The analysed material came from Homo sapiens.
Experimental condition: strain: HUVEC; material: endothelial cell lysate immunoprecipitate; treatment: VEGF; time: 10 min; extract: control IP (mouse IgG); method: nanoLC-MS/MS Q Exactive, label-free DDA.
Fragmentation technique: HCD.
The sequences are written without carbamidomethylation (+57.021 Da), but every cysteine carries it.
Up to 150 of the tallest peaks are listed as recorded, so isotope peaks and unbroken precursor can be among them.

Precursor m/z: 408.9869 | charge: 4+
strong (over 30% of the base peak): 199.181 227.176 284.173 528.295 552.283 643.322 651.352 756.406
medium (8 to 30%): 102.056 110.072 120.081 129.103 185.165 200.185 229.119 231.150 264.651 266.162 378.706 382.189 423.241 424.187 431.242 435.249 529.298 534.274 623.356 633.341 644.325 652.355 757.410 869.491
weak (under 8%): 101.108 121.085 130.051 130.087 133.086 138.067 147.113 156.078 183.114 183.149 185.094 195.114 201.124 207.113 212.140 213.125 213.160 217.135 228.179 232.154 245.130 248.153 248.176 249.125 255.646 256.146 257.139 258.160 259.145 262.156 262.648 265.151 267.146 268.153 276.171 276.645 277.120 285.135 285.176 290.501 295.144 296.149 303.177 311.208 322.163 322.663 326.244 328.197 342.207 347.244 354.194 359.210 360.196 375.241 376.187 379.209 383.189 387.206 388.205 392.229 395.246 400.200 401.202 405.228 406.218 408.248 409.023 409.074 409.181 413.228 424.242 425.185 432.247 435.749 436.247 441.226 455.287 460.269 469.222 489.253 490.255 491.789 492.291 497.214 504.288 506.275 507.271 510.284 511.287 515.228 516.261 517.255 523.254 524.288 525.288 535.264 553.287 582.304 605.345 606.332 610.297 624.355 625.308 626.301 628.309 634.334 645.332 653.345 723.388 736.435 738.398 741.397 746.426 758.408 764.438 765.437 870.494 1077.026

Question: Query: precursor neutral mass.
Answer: 1631.918 Da, calculated as (m/z − 1.00728) × 4.

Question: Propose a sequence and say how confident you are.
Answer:
- KFFEVILIDPFHK (99%)

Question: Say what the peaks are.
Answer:
- a(1), 101.11
- imm(E), 102.06
- imm(H), 110.07
- imm(F), 120.08
- imm(F) isotope, 121.09
- y(1)-H2O, 129.10
- y(1)-NH3, 130.09
- y(1), 147.11
- int(VI-CO), 185.17
- int(IL-CO), 199.18
- int(IL-CO) isotope, 200.19
- int(EV-CO), 201.12
- int(VI), 213.16
- int(PF-CO), 217.14
- int(IL), 227.18
- int(IL) isotope, 228.18
- int(EV), 229.12
- int(PF), 245.13
- a(2), 248.18
- int(FE-CO), 249.13
- int(FH-CO), 257.14
- b(2)-H2O, 258.16
- b(2)-NH3, 259.15
- y(4)++, 264.65
- y(4)++ isotope, 265.15
- y(2)-H2O, 266.16
- y(2)-NH3, 267.15
- b(2), 276.17
- b(4)++, 276.65
- int(FE), 277.12
- y(2), 284.17
- int(FH), 285.14
- y(2) isotope, 285.18
- y(7)+++, 290.50
- int(FF), 295.14
- int(FF) isotope, 296.15
- y(5)++, 322.16
- y(5)++ isotope, 322.66
- int(VIL), 326.24
- y(8)+++, 328.20
- int(FEV), 376.19
- y(6)++, 378.71
- y(6)++ isotope, 379.21
- int(PFH), 382.19
- int(PFH) isotope, 383.19
- a(3), 395.25
- b(3)-H2O, 405.23
- b(3)-NH3, 406.22
- y(3)-H2O, 413.23
- b(3), 423.24
- int(FFE), 424.19
- b(3) isotope, 424.24
- y(3), 431.24
- y(3) isotope, 432.25
- y(7)++, 435.25
- y(7)++ isotope, 435.75
- y(7)++ 2nd isotope, 436.25
- int(EVIL), 455.29
- y(8)++, 491.79
- y(8)++ isotope, 492.29
- int(DPFH), 497.21
- y(4)-H2O, 510.28
- y(4)-H2O isotope, 511.29
- int(FFEV), 523.25
- a(4), 524.29
- a(4) isotope, 525.29
- y(4), 528.30
- y(4) isotope, 529.30
- b(4)-H2O, 534.27
- b(4), 552.28
- b(4) isotope, 553.29
- a(5), 623.36
- a(5) isotope, 624.36
- y(5)-H2O, 625.31
- y(5)-NH3, 626.30
- b(5)-H2O, 633.34
- y(5), 643.32
- y(5) isotope, 644.33
- y(5) 2nd isotope, 645.33
- b(5), 651.35
- b(5) isotope, 652.36
- y(6)-H2O, 738.40
- b(6)-H2O, 746.43
- y(6), 756.41
- y(6) isotope, 757.41
- y(6) 2nd isotope, 758.41
- b(6), 764.44
- b(6) isotope, 765.44
- y(7), 869.49
- y(7) isotope, 870.49

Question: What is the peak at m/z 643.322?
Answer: m/z 643.322 corresponds to y(5), i.e. the last 5 residues (DPFHK), charge 1+.

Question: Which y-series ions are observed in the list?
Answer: y1, y2, y3, y4, y5, y6, y7 and y8.